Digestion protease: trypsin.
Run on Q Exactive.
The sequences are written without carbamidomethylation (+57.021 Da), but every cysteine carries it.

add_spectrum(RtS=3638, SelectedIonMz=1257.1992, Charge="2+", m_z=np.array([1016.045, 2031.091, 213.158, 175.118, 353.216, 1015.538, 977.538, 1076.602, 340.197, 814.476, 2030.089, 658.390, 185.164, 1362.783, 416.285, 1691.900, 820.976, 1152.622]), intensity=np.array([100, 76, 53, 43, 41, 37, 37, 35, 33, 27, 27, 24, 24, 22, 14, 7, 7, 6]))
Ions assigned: 416.285 = y4, 658.390 = y6, 814.476 = y8, 977.538 = y9, 1076.602 = y10, 2030.089 = y20, 1015.538 = y20(2+), 213.158 = b2, 1152.622 = b12, 185.164 = a2, 340.197 = internal PGGK
Best candidate: VIISAPGGKDVDATIVYGVNQGVLK
Certainty: fairly confident
Runners-up: nothing close
Modified residues: none; Calculated mass: 2512.3901 Da; Mass error: -2.5 ppm; Backbone bonds with an ion: 8 of 24; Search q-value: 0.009; Neutral mass: 2512.384 Da; Residues whose order the peaks leave open: V1-I2, I3-A5, P6-D12, A13-I15, G18-V19, N20-Q21, G22-K25